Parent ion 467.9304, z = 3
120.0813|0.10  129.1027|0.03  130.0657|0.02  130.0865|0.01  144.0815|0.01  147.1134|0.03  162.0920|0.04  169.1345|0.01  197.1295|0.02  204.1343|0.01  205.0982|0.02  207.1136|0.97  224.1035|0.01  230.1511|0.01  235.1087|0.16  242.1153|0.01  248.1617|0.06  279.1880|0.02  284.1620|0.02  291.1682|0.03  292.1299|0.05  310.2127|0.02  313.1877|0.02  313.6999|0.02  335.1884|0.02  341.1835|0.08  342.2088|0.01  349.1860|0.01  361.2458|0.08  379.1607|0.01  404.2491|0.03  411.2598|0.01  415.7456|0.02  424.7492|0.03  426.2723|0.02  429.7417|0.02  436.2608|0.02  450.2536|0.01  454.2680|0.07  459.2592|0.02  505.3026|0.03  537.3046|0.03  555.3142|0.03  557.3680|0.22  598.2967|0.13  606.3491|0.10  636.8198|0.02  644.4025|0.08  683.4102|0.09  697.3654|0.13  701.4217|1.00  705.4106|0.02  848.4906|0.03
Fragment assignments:
147.1134  y1 +K
204.1343  y2 +G
291.1682  y3 +S
404.2491  y4 +L
505.3026  y5 +T
606.3491  y6 +T
705.4106  y7 +V
537.3046  y11++
598.2967  b6
697.3654  b7 +V
349.1860  b7++
129.1027  y1-H2O
130.0865  y1-NH3
ID: ATRPGDVVTTLSGK [0.90]
Monoisotopic mass: 1400.7623 Da | Mass error: +5.0 ppm | Matched intensity: 15% | Cleavages seen: 9 of 13 | From protein: Probable cytosol aminopeptidase (pepA, Q72F03) | Location: 332-345 | Measured neutral mass: 1400.769 Da
Another precursor seems to contribute: SFGSPVITK/2 at m/z 468.27, with b2 235.1087, y2 248.1617, b3 292.1299, y3 361.2458, b4 379.1607, y5 557.3680, y6 644.4025, y7 701.4217, y8 848.4906

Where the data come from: Species in the dataset: Nitratidesulfovibrio vulgaris str. Hildenborough and Methanococcus maripaludis S2. Recorded for this sample: material: whole cells; medium: CCMA medium, anaerobic, 37 °C; time: stationary phase. Proteins were subjected to digestion with trypsin. Instrument and fragmentation method: Orbitrap Exploris 480, HCD.